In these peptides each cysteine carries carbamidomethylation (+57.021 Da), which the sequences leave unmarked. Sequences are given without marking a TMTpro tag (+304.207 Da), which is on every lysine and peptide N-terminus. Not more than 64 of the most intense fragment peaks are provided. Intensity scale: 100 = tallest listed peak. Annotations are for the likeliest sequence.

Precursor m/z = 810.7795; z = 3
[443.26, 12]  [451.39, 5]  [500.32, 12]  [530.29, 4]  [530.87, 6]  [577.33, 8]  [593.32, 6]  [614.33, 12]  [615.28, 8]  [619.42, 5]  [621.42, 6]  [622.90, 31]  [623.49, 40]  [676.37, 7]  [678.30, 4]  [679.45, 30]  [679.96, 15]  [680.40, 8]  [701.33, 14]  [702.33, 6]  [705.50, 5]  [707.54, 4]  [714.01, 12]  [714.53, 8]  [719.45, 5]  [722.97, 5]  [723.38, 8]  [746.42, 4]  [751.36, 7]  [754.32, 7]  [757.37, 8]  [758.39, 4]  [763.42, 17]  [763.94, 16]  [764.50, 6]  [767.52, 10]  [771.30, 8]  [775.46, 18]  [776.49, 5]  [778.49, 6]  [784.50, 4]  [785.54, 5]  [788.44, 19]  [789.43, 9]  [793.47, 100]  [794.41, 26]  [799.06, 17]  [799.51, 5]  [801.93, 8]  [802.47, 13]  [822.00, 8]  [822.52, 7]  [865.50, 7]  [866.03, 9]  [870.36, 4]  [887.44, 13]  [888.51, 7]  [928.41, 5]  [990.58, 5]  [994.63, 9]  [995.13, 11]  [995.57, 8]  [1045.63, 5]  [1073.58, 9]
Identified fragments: 443.26 (y4); 500.32 (y5); 614.33 (y6); 701.33 (y7); 788.44 (y8); 887.44 (y9); 1073.58 (y11); 778.49 (y16(2+)); 622.90 (b10(2+)); 679.45 (b11(2+)); 722.97 (b12(2+)); 822.00 (b14(2+)); 865.50 (b15(2+)); 994.63 (b18(2+)); 714.01 (b12-H2O(2+)); 702.33 (y7 isotope); 789.43 (y8 isotope); 888.51 (y9 isotope)
Match: LSAVEAIANAISVVSSNGPGNR (prob. 0.90)
Mods: only the fixed ones
Molecular formula: C97[13C]7H177N29[15N]2O35
Calculated monoisotopic mass: 2429.3199 Da
Share of listed intensity explained: 31%
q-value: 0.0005
Source protein: E3 ubiquitin-protein ligase UBR5 (UBR5, O95071)
Protein positions: 956-977
Taxon: Homo sapiens
Observed mass: 2429.317 Da

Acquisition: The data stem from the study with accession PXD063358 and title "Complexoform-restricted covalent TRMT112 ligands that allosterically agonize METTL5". The sample was obtained from Homo sapiens. Sample conditions: strain: Ramos; material: cells; extract: streptavidin enrichment of probe-labelled proteins (protein-directed ABPP); method: TMT multiplex, MS3, Orbitrap; multiplexed conditions: DMSO or competitors FWG-1A, FWG-1B, FWG-2A, FWG-2B (50 µM, 3 h) followed by alkyne probes FWG-3A, FWG-3B, FWG-4A, FWG-4B (10 µM, 1 h); fraction: 02. Enzyme: trypsin. MS/MS fragmentation: CID. Fragment m/z values are accurate only to about 0.5.